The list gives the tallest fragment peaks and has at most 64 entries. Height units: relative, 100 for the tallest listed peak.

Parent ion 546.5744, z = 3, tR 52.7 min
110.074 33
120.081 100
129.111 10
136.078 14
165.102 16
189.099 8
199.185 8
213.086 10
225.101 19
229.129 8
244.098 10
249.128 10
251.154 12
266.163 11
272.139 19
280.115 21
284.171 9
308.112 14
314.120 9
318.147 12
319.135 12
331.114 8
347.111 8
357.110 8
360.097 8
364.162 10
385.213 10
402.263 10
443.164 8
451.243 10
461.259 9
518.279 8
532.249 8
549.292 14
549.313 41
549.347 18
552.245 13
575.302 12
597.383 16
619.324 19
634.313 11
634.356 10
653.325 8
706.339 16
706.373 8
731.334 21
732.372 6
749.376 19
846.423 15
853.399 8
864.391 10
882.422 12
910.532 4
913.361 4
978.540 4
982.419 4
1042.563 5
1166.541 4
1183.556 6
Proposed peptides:
* FC[Carbamidomethyl]FSNEFSTFSHK (99%)
Precursor mass error: +2.0 ppm
Share of listed intensity explained: 31%
Bond coverage: 6 of 12
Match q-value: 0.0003
Organism: Mus musculus
Stretches of unproven order: F1-C2, S4-F7, F10-S11, H12-K13
Fragment annotation: 120.081 immonium F, 110.074 immonium H, 280.115 a2, 619.324 y5, 706.339 y6, 308.112 b2, 266.163 y2-H2O, 284.171 y2, 518.279 y4, 1183.556 y10, 1166.541 y10-NH3

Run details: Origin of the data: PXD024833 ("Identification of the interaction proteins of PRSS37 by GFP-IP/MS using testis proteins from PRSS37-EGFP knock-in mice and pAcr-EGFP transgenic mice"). Biological source: Mus musculus. Protease: trypsin. What were the spectra measured on? TripleTOF 5600.